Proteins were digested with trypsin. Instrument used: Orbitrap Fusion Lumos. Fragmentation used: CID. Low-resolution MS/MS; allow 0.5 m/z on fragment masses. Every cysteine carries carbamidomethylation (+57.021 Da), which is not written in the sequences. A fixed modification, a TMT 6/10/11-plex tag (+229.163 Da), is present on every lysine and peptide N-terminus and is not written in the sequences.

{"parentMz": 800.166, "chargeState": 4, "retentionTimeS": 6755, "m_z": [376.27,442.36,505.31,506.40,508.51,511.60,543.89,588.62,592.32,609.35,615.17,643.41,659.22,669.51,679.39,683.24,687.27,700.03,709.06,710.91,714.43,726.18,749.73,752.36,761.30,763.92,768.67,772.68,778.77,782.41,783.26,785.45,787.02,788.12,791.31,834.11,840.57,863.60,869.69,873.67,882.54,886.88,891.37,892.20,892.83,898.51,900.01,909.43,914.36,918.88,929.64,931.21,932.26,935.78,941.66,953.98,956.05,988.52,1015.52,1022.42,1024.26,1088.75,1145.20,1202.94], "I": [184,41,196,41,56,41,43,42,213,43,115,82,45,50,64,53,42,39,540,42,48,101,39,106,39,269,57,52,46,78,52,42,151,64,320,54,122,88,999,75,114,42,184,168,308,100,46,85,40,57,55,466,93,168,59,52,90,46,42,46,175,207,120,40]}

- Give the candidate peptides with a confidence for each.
  SSFYSLTSSNISKWELDDSSEK
Certainty: 0.99

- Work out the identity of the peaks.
  m/z 376.27: y1 +K
m/z 505.31: y2 +E
m/z 592.32: y3 +S
m/z 679.39: y4 +S
m/z 909.43: y6 +DD
m/z 1022.42: y7 +L
m/z 714.43: b4
m/z 914.36: b6 +SL
m/z 1015.52: b7 +T
m/z 709.06: b11^2+
m/z 752.36: b12^2+ +S
m/z 931.21: b13^2+ +K
m/z 1024.26: b14^2+ +W
m/z 1088.75: b15^2+ +E
m/z 1145.20: b16^2+ +L
m/z 882.54: y11-H2O^2+
m/z 891.37: y11^2+ or y6-H2O
m/z 506.40: y2 isotope

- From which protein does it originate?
  Nuclear pore complex protein Nup133 (NUP133, Q8WUM0), residues 284 to 305.

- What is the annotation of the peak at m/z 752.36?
  The annotation at m/z 752.36 is b12^2+, which stands for the first 12 residues (SSFYSLTSSNIS), charge 2+.

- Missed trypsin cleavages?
  Yes; the enzyme missed 1, after K13.